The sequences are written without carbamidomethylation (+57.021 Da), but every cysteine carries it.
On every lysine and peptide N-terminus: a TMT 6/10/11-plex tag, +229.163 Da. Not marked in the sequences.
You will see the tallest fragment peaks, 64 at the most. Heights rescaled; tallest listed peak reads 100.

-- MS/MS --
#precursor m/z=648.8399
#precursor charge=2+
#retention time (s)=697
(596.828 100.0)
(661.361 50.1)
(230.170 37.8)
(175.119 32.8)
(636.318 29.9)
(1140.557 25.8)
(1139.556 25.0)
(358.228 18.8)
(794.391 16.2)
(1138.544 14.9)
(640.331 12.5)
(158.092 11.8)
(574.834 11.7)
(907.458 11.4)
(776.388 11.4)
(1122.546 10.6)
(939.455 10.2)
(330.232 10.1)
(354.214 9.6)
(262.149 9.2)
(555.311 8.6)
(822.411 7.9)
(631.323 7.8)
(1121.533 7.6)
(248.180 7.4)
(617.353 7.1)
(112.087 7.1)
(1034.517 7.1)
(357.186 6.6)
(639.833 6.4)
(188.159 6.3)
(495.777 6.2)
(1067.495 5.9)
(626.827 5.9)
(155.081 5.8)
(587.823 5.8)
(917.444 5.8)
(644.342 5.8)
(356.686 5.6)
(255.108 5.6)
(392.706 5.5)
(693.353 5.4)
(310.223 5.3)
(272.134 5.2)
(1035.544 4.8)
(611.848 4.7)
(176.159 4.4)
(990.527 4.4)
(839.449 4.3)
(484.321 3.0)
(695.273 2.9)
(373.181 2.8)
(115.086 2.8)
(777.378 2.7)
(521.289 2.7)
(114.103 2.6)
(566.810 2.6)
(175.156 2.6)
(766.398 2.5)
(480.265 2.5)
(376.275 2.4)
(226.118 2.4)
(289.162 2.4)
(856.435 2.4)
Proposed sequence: QYDGTLTNR
Match confidence: 0.99
Modifications: only the fixed ones
Monoisotopic mass: 1295.6673 Da
Precursor mass error: -1.6 ppm
Matched intensity: 44%
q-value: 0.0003
From protein: Glutathione synthase (D0Y83_04785, A0A5P6NFJ8)
Position in protein: 335-343
Taxon: Qipengyuania flava
Neutral mass: 1295.665 Da
Residues the ladder does not order: G4-T5
Marked peaks: 112.087 immonium R-NH3, 158.092 y1-NH3, 175.119 y1, 230.170 cleaved tag, 272.134 y2-NH3, 289.162 y2, 330.232 a1, 358.228 b1, 373.181 y3-NH3, 521.289 b2, 636.318 b3, 639.833 prec-H2O²⁺, 640.331 prec-NH3²⁺, 644.342 y6-NH3, 661.361 y6, 776.388 y7, 794.391 b5, 907.458 b6, 939.455 y8, 1122.546 b8

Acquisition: Species of origin: Qipengyuania flava. Experimental condition: strain: 21-3; genome: CP032228; material: cells; genotype: wild type; medium: 2216E marine broth in artificial seawater. Enzyme used for proteolysis: trypsin. MS/MS on Q Exactive Plus, fragmentation by HCD.